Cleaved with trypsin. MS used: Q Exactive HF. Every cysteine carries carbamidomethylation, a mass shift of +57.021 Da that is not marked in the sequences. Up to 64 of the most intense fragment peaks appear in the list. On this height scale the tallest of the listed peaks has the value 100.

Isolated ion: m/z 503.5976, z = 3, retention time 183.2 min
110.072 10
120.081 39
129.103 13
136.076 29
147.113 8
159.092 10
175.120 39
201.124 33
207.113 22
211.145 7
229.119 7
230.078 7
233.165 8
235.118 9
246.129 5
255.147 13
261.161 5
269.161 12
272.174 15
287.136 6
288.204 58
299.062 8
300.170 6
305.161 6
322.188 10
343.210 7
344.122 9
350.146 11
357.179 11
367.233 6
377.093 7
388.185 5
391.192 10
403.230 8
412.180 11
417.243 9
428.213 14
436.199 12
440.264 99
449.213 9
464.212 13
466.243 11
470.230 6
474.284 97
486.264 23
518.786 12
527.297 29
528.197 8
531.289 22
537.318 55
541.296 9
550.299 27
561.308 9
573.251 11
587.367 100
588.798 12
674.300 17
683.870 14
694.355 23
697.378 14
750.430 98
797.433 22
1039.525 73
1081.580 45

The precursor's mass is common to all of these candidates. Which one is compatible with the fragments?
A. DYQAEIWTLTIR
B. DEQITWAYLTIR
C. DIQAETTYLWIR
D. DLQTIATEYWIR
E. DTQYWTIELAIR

Candidate C.

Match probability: 99%
Marked peaks:
| m/z | ion |
|---|---|
| 175.12 | y1 |
| 288.20 | y2 |
| 474.28 | y3 |
| 587.37 | y4 |
| 750.43 | y5 |
| 1081.58 | y8 |
| 541.30 | y8 2+ |
| 697.38 | y11 2+ |
| 229.12 | b2 |
| 357.18 | b3 |
| 428.21 | b4 |
| 417.24 | y6-H2O 2+ |
| 201.12 | a2 |
| 272.17 | internal LW-CO |
| 300.17 | internal LW |
| 136.08 | imm(Y) |
| 159.09 | imm(W) |